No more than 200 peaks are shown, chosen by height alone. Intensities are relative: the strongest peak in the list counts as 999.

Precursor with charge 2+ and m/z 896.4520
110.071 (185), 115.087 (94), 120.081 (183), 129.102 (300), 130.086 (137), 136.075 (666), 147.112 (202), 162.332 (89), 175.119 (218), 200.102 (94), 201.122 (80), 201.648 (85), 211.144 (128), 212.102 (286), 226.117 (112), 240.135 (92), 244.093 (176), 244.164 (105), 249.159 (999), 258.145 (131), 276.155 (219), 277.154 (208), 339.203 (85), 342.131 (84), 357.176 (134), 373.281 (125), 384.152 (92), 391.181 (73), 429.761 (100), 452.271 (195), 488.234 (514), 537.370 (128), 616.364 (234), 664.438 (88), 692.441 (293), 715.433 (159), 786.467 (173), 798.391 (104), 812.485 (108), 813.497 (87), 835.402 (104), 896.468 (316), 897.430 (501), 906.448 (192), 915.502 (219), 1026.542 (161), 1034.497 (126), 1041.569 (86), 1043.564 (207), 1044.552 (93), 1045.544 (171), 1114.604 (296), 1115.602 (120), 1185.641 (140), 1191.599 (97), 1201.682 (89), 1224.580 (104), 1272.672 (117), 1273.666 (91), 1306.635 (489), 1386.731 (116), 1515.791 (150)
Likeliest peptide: YIENSAAQEAVNELLK
Match probability: 90%
PTMs: none | Molecular formula: C78H126N20O28 | Calculated mass: 1790.9050 Da | Error: -8.7 ppm | Bond coverage: 12 of 15 | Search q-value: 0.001
Explained peaks: 147.112: y1, 373.281: y3, 616.364: y5, 715.433: y6, 786.467: y7, 915.502: y8, 1043.564: y9, 1114.604: y10, 1185.641: y11, 1272.672: y12, 1386.731: y13, 277.154: b2, 129.102: y1-H2O, 130.086: y1-NH3, 1026.542: y9-NH3, 249.159: a2, 200.102: internal-AQ, 244.093: internal-EN, 357.176: internal-IEN, 136.075: immonium Y, 1115.602: y10 isotope, 1273.666: y12 isotope

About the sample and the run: The peptides result from digestion with trypsin. The mass spectrometer used was Q Exactive, with HCD as the fragmentation method.